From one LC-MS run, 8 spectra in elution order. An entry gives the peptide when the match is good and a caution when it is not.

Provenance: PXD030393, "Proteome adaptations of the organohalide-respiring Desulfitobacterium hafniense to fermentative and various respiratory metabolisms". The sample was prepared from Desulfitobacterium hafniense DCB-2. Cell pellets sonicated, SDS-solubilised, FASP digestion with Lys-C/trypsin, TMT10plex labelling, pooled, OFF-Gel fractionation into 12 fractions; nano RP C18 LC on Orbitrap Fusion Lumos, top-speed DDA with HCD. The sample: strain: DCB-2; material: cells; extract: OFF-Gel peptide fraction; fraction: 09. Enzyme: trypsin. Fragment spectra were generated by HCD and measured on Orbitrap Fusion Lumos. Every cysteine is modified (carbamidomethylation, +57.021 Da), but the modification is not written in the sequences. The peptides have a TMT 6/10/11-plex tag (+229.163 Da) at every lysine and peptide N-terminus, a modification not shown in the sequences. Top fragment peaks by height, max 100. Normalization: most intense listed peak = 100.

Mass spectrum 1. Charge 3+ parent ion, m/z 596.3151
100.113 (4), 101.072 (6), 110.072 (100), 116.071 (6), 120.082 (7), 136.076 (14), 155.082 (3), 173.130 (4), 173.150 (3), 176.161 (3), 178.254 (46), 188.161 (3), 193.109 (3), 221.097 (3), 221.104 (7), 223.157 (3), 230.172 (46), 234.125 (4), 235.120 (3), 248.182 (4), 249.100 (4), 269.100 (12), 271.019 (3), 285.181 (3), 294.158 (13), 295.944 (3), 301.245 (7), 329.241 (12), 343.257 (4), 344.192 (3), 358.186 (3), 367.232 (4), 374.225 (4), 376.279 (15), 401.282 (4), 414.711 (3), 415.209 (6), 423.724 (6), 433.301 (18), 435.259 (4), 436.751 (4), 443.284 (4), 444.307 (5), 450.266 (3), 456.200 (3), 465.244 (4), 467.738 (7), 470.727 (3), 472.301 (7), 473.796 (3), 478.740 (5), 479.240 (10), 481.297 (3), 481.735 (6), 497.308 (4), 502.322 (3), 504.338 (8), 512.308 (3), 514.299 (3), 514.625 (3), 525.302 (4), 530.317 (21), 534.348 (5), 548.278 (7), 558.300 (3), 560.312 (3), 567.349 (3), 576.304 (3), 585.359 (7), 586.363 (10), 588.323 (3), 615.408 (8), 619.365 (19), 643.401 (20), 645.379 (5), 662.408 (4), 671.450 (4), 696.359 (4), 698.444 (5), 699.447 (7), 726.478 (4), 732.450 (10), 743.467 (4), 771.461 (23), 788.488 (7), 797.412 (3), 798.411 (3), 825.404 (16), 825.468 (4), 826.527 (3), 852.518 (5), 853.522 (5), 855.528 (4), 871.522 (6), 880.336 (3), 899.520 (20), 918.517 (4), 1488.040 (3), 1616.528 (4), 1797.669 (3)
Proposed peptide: FW[+31.9898]TEHYQTGK (confidence 0.70) / something unlisted (confidence 0.30)
Precursor neutral mass: 1785.923 Da
Fragment matches: {"101.072": "Imm-Q", "110.072": "Imm-H", "120.082": "Imm-F", "136.076": "Imm-Y", "230.172": "cleaved tag", "376.279": "y1", "433.301": "y2", "481.735": "b5++", "534.348": "y3", "645.379": "y4-NH3", "662.408": "y4", "696.359": "b3", "797.412": "a4", "798.411": "a4 isotope", "825.404": "b4", "825.468": "y5"}

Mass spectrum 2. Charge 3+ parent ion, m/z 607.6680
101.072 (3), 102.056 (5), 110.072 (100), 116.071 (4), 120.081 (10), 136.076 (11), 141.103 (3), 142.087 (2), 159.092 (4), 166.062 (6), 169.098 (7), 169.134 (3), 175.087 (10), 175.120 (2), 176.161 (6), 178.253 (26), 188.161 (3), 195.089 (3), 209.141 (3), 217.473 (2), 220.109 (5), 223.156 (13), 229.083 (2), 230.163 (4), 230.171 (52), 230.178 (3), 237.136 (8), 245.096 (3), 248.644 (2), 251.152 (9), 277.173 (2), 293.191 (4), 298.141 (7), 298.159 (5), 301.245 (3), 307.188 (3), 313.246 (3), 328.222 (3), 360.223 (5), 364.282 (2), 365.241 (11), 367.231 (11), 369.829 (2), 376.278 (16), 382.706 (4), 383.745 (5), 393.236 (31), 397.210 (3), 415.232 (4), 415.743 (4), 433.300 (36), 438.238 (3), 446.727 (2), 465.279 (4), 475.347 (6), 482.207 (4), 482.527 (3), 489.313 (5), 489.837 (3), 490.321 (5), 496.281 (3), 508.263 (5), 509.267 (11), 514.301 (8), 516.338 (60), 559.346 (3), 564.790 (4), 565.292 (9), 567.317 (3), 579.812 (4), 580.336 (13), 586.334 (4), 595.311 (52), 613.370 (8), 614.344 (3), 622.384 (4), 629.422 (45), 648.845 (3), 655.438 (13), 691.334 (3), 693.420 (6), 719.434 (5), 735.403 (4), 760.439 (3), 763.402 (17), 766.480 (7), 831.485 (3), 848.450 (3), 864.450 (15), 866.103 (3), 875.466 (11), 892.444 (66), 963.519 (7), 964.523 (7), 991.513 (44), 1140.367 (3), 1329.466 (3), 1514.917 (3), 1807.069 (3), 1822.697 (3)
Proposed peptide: YW[+15.9949]PAEVHLM[+15.9949]GK (confidence 0.90)
Theoretical neutral mass: 1819.9697 Da
Matched intensity: 70%
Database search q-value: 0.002
Protein: Methionine--tRNA ligase (metG, B8FY31)
Precursor neutral mass: 1819.982 Da
Fragment matches: {"102.056": "Imm-E", "110.072": "Imm-H", "136.076": "Imm-Y", "141.103": "internal PA-CO", "159.092": "Imm-W", "169.098": "internal PA", "209.141": "internal VH-CO", "223.156": "internal HL-CO", "230.171": "cleaved tag", "237.136": "internal VH", "251.152": "internal HL", "298.141": "internal PAE", "365.241": "a1", "376.278": "y1", "383.745": "y5-CH4SO++", "393.236": "b1", "397.210": "internal PAEV", "415.743": "y5++", "433.300": "y2", "465.279": "y6++", "516.338": "y3-CH4SO", "564.790": "b7++", "567.317": "a2", "580.336": "y3", "586.334": "prec-CH4SO+++", "595.311": "b2", "629.422": "y4-CH4SO", "693.420": "y4", "735.403": "a4", "763.402": "b4", "766.480": "y5-CH4SO", "864.450": "a5", "892.444": "b5", "963.519": "a6", "964.523": "a6 isotope", "991.513": "b6"}

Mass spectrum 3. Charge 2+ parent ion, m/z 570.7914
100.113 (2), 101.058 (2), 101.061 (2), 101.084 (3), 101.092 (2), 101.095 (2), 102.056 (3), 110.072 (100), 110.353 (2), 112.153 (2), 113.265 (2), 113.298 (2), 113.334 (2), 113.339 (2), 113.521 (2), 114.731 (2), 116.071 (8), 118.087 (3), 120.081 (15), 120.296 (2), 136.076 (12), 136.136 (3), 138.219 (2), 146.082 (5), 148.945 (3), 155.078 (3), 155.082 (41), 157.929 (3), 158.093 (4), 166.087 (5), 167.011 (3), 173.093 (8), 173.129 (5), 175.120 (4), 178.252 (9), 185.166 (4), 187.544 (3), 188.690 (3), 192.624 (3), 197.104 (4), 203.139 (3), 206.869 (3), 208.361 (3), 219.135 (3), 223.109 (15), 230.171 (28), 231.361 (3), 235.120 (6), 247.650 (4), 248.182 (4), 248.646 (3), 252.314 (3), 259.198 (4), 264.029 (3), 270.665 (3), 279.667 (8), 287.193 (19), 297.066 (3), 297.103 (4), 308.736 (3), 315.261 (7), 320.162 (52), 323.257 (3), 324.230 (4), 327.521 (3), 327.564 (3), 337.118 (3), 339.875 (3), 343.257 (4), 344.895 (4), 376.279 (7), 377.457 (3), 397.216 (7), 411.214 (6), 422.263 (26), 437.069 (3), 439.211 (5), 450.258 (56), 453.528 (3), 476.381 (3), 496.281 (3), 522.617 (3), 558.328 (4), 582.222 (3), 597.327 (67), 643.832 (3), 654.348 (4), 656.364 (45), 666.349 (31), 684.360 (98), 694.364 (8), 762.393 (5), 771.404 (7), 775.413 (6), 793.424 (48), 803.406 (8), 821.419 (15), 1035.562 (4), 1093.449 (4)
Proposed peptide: GYFSHPGF (confidence 0.99)
Theoretical neutral mass: 1139.5603 Da
Matched intensity: 71%
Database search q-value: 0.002
Protein: 2-alkenal reductase (Dhaf_4915, B8G0H3)
Precursor neutral mass: 1139.568 Da
Fragment matches: {"110.072": "Imm-H", "120.081": "Imm-F", "136.076": "Imm-Y", "155.082": "internal PG", "166.087": "y1", "223.109": "y2", "230.171": "cleaved tag", "235.120": "internal HP", "259.198": "a1", "287.193": "b1", "320.162": "y3", "411.214": "b5++", "422.263": "a2", "439.211": "y4-H2O", "450.258": "b2", "597.327": "b3", "656.364": "a4", "666.349": "b4-H2O", "684.360": "b4", "793.424": "a5", "803.406": "b5-H2O", "821.419": "b5"}

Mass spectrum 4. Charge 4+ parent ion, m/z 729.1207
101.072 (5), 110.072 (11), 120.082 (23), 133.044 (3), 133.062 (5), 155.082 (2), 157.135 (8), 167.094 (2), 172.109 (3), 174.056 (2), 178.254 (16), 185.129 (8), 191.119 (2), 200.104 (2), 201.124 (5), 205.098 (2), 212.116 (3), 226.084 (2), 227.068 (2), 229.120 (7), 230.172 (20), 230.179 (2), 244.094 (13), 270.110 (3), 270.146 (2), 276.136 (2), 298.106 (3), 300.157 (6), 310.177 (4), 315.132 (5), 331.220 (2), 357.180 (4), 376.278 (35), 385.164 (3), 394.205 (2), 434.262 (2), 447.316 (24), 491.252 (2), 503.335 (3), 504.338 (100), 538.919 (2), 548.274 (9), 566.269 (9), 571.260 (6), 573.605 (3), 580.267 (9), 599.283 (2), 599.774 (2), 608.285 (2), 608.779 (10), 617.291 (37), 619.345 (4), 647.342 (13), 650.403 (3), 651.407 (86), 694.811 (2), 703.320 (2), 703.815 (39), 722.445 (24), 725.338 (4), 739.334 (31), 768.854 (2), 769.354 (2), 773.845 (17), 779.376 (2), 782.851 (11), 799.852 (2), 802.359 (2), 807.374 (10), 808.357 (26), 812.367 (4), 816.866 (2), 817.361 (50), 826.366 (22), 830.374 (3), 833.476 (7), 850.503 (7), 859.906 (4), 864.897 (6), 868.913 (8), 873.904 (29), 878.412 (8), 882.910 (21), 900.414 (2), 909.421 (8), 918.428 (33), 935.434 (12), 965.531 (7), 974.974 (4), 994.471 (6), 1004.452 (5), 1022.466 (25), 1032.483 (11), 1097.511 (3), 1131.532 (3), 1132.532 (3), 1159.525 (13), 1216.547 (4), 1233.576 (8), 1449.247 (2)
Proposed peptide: TCGVCAGSHGW[+3.9949]ASSLALDQAFGAK (confidence 0.90)
Theoretical neutral mass: 2912.4315 Da
Matched intensity: 81%
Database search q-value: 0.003
Protein: Hydrogen:quinone oxidoreductase (Dhaf_2742, B8FWF6)
Precursor neutral mass: 2912.454 Da
Fragment matches: {"101.072": "Imm-Q", "110.072": "Imm-H", "120.082": "Imm-F", "133.044": "Imm-C(cam)", "157.135": "internal LA-CO", "172.109": "internal QA-CO", "185.129": "internal LA", "200.104": "internal QA", "201.124": "internal SL", "205.098": "internal FG", "229.120": "internal LD", "230.172": "cleaved tag", "244.094": "internal DQ", "276.136": "internal AFG", "300.157": "internal ALD", "315.132": "internal DQA", "331.220": "b1", "357.180": "internal LDQ", "376.278": "y1", "385.164": "internal HGW[+3.9949]", "447.316": "y2", "491.252": "b2", "504.338": "y3", "548.274": "b3", "571.260": "b9-H2O++", "580.267": "b9++", "599.774": "b10-H2O++", "608.779": "b10++", "619.345": "a4", "647.342": "b4", "651.407": "y4", "694.811": "b11-H2O++", "703.815": "b11++", "722.445": "y5", "739.334": "b12++", "773.845": "b13-H2O++", "779.376": "a5", "782.851": "b13++", "807.374": "b5", "817.361": "b14-H2O++", "826.366": "b14++", "833.476": "y6-NH3", "850.503": "y6", "873.904": "b15-H2O++", "878.412": "b6", "882.910": "b15++", "909.421": "b16-H2O++", "918.428": "b16++", "935.434": "b7", "965.531": "y7", "974.974": "b17++", "994.471": "a8", "1004.452": "b8-H2O", "1022.466": "b8", "1032.483": "b18++", "1131.532": "a9", "1132.532": "a9 isotope", "1159.525": "b9", "1216.547": "b10"}

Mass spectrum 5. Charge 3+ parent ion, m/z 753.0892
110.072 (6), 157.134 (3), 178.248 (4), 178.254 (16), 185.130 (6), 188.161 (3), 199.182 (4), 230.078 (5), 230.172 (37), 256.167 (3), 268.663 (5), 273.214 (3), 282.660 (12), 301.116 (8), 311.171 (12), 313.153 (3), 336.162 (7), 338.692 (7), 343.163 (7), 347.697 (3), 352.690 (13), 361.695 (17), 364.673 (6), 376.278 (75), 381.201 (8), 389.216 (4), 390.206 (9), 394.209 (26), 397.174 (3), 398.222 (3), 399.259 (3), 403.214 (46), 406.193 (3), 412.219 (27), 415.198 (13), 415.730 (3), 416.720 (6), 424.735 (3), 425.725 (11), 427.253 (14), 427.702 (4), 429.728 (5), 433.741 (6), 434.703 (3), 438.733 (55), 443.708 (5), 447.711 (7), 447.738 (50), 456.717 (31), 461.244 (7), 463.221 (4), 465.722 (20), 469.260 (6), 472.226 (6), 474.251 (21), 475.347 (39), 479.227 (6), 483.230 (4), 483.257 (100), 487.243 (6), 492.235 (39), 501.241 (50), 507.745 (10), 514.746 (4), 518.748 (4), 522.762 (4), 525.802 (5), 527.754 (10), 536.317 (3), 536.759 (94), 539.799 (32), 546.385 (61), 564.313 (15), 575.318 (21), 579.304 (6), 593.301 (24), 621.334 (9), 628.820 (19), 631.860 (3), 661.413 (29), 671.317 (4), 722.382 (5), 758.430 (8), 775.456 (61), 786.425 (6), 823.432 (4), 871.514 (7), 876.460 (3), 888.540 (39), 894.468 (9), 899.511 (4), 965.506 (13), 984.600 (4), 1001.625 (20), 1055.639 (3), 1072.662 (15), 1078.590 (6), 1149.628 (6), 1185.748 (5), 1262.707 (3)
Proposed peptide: CGAH[+15.9949]GTTAALALLNDAVK (confidence 0.50) / something unlisted (confidence 0.50)
Precursor neutral mass: 2256.246 Da
Fragment matches: {"110.072": "Imm-H", "157.134": "internal AL-CO", "185.130": "internal AL", "230.078": "internal ND", "230.172": "cleaved tag", "256.167": "internal AAL", "301.116": "internal NDA", "336.162": "b4++", "343.163": "internal LND", "364.673": "b5++", "376.278": "y1", "390.206": "b1", "406.193": "b6-H2O++", "415.198": "b6++", "456.717": "b7-H2O++", "465.722": "b7++", "475.347": "y2", "492.235": "b8-H2O++", "501.241": "b8++", "527.754": "b9-H2O++", "536.759": "b9++", "546.385": "y3", "593.301": "b10++", "628.820": "b11++", "661.413": "y4", "671.317": "b4", "758.430": "y5-NH3", "775.456": "y5", "871.514": "y6-NH3", "888.540": "y6", "984.600": "y7-NH3", "1001.625": "y7", "1055.639": "y8-NH3", "1072.662": "y8", "1185.748": "y9"}

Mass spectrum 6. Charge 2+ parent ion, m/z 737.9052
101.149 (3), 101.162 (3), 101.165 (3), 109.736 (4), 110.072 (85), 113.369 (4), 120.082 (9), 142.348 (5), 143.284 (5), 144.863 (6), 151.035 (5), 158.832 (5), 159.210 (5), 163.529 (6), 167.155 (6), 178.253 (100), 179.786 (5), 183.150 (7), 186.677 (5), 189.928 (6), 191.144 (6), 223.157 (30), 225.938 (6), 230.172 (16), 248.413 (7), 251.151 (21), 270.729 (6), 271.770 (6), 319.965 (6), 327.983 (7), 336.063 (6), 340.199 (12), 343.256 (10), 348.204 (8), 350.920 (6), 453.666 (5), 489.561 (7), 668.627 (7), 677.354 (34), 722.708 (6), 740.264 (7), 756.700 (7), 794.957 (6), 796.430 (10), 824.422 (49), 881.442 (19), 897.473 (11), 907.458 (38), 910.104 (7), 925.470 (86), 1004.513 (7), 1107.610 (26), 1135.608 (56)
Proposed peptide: LCSSFTPIHIA (confidence 0.98)
Theoretical neutral mass: 1473.7853 Da
Matched intensity: 62%
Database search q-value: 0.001
Protein: LUD domain-containing protein (Dhaf_3084, B8G046)
Precursor neutral mass: 1473.796 Da
Fragment matches: {"110.072": "Imm-H", "120.082": "Imm-F", "223.157": "internal IH-CO", "230.172": "cleaved tag", "251.151": "internal IH", "340.199": "y3", "343.256": "b1", "348.204": "internal PIH", "677.354": "b4", "796.430": "a5", "824.422": "b5", "897.473": "a6", "907.458": "b6-H2O", "925.470": "b6", "1004.513": "b7-H2O", "1107.610": "a8", "1135.608": "b8"}

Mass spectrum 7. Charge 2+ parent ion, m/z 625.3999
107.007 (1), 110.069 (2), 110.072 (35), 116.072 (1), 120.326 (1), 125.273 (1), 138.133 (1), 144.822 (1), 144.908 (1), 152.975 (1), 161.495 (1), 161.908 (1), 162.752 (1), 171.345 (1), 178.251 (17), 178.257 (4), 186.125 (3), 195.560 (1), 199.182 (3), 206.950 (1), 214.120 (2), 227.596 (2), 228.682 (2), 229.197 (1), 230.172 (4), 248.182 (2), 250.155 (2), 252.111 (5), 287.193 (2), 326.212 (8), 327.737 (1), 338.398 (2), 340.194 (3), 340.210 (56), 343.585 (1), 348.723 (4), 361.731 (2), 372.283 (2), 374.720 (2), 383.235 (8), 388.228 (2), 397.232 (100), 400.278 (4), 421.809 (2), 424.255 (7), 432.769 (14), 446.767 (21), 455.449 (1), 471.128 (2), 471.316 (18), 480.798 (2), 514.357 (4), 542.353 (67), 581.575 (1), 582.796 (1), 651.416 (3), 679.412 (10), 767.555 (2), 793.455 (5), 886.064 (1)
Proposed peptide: GLAAHNVLLL (confidence 0.95)
Theoretical neutral mass: 1248.7757 Da
Matched intensity: 75%
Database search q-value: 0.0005
Protein: Carbon monoxide dehydrogenase (Dhaf_3792, B8FRP8)
Precursor neutral mass: 1248.785 Da
Fragment matches: {"110.072": "Imm-H", "186.125": "internal NV-CO", "214.120": "internal NV", "230.172": "cleaved tag", "252.111": "internal HN", "287.193": "b1", "340.210": "b5++", "372.283": "a2", "388.228": "b6-H2O++", "397.232": "b6++", "400.278": "b2", "446.767": "b7++", "471.316": "b3", "514.357": "a4", "542.353": "b4", "651.416": "a5", "679.412": "b5", "793.455": "b6"}

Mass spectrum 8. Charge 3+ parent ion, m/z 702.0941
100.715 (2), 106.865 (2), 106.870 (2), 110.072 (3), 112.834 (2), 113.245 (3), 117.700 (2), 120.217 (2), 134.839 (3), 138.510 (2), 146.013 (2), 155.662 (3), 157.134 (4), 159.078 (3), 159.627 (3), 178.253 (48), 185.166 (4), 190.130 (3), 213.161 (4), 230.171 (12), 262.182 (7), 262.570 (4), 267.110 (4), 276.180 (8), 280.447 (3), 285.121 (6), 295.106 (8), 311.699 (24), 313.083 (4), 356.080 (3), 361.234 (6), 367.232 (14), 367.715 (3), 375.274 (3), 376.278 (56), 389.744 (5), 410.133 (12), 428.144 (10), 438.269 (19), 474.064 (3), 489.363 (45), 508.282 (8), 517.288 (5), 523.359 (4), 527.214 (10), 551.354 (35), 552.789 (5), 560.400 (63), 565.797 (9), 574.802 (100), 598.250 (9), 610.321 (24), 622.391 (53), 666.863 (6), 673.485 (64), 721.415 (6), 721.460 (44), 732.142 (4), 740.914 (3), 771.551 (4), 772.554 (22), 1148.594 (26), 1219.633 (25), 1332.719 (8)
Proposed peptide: HAIAVGN[-17.0265]GTDALVIALK (confidence 0.70) / something unlisted (confidence 0.30)
Precursor neutral mass: 2103.260 Da
Fragment matches: {"110.072": "Imm-H", "159.078": "internal GT", "185.166": "internal LV-CO", "213.161": "internal LV", "230.171": "cleaved tag", "276.180": "b3++", "311.699": "b4++", "361.234": "b5++", "367.232": "b1", "376.278": "y1", "389.744": "b6++", "438.269": "b2", "489.363": "y2", "508.282": "b9-H2O++", "517.288": "b9++", "523.359": "a3", "551.354": "b3", "560.400": "y3", "565.797": "b10-H2O++", "574.802": "b10++", "610.321": "b11++", "622.391": "b4", "666.863": "b12++", "673.485": "y4", "721.460": "b5", "772.554": "y5", "1148.594": "b10", "1219.633": "b11", "1332.719": "b12"}